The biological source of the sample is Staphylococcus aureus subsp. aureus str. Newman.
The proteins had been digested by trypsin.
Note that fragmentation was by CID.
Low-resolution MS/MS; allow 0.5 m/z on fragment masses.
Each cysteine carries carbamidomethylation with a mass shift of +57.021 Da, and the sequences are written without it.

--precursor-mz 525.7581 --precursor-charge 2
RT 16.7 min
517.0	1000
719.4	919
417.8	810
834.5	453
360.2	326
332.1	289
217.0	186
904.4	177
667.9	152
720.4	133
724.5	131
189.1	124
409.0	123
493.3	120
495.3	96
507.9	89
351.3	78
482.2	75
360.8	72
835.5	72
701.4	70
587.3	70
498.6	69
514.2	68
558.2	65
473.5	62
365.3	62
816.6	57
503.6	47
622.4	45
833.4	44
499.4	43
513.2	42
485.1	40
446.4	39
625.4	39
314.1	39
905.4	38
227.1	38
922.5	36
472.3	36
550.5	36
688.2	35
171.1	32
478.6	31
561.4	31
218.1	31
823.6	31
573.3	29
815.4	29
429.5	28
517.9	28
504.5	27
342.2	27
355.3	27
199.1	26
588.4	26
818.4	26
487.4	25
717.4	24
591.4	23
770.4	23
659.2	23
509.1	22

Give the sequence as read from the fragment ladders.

The precursor has m/z 525.7581 and charge 2+, which gives a neutral mass of 1049.502 Da.

y-ion ladder, read starting at the C-terminus, from H2O plus a proton (19.018):
y2 218.1: +199.1 = possibly A + K/Q (order not shown)
y3 365.3: +147.2 = F
y4 493.3: +128.0 = K/Q
y5 622.4: +129.1 = E
y6 719.4: +97.0 = P
y7 834.5: +115.1 = D
From the final y ion to the full peptide (MH+): 216.0 = possibly D + T, or E + S (order not shown)

b fragments, read from the N-terminus, starting with one proton (1.007):
b2 217.0: +216.0 = possibly D + T, or E + S (order not shown)
b3 332.1: +115.1 = D
b5 558.2: +226.1 = possibly E + P, or L/I + L/I (order not shown)
b7 833.4: +275.2 = possibly C(+57.02) + D, or F + K/Q, or K/Q + M(+15.99) (order not shown)
b8 904.4: +71.0 = A
(MH+ - H2O) less the final b ion: 128.1 = K/Q

So far the sequence reads [gap 216.0]DPE(K/Q)FA(K/Q), with masses in place of the unread parts.

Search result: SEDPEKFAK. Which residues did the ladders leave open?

216.0: SE, 216.075 by calculation
Calculated mass 1049.503 Da; observed 1049.502 Da.

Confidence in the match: 0.99
Marked peaks:
- 189.1: a2
- 199.1: b2-H2O
- 217.0: b2
- 218.1: y2
- 314.1: b3-H2O
- 332.1: b3
- 360.2: y6++
- 365.3: y3
- 417.8: y7++
- 493.3: y4
- 517.0: prec-H2O++
- 558.2: b5
- 622.4: y5
- 701.4: y6-H2O
- 719.4: y6
- 720.4: y6 isotope
- 815.4: b7-H2O
- 833.4: b7
- 834.5: y7
- 835.5: y7 isotope
- 904.4: b8
- 905.4: b8 isotope